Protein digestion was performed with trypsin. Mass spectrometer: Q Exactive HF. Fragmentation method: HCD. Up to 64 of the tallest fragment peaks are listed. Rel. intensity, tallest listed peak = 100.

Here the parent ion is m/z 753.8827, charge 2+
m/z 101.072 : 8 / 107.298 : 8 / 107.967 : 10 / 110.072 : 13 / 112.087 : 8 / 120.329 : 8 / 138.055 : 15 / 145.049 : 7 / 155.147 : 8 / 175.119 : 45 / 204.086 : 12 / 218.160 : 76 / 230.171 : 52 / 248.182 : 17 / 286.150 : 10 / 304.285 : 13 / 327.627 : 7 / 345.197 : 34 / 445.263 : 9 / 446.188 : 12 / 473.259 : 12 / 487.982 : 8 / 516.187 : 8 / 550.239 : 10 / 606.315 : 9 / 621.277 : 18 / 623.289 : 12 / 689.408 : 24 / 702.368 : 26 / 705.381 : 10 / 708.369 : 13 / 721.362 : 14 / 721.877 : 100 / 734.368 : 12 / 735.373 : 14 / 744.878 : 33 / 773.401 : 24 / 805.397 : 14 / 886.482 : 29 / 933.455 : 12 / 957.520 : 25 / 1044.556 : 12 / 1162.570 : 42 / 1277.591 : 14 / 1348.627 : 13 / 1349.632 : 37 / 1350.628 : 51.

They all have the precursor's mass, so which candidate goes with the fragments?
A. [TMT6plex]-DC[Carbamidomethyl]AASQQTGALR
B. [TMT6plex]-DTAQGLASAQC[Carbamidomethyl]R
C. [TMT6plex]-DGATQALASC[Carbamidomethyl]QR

The peptide is [TMT6plex]-DGATQALASC[Carbamidomethyl]QR (C).

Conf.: almost certain
Peak annotations:
101.07,Q immonium
112.09,R-NH3 immonium
175.12,y1
230.17,cleaved tag
286.15,y2-NH3
345.20,b1
445.26,a3
446.19,y3-NH3
473.26,b3
550.24,y4
621.28,y5
702.37,b5
734.37,y6
744.88,prec-H2O^2+
773.40,b6
805.40,y7
886.48,b7
933.46,y8
957.52,b8
1044.56,b9
1162.57,y11